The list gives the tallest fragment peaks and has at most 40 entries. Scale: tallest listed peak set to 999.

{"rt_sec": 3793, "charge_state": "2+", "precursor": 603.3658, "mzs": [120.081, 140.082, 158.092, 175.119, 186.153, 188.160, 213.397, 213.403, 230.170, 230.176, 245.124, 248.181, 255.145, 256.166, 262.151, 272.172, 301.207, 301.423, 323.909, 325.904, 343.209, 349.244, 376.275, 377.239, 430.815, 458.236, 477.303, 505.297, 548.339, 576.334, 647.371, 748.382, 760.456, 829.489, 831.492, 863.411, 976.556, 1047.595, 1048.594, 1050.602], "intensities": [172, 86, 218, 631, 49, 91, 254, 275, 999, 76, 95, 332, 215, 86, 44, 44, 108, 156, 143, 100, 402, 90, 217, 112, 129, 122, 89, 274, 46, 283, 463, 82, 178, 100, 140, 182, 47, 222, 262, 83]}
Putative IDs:
- [TMT6plex]-FQAALALSR, 0.99
Precursor error: +3.3 ppm | Backbone bonds with an ion: 8 of 8 | Source protein: KIF-binding protein (Kifbp, Q6ZPU9) | Location: 13-21 | Species: Mus musculus | Residues the ladder does not order: none
Fragment assignments: whole tag at 230.17; y1 at 175.12; b4 at 647.37; b3 at 576.33; b2 at 505.30; y1-17 at 158.09; b5 at 760.46; immonium F at 120.08; b6 at 831.49; b1 at 377.24; y8 at 829.49; y2-17 at 245.12; a1 at 349.24; a2 at 477.30; int AAL at 256.17; a3 at 548.34; y2 at 262.15

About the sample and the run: The sample comes from Mus musculus. Conditions of this sample: run type: fraction series; material: hippocampus; time: 12 months of age; extract: RIPA-insoluble fraction (8 M urea, 2% SDS); tmt mix: wild type and N40K transgenic; fraction: 30. The protease used was trypsin. Instrument and fragmentation method: Q Exactive HF, HCD.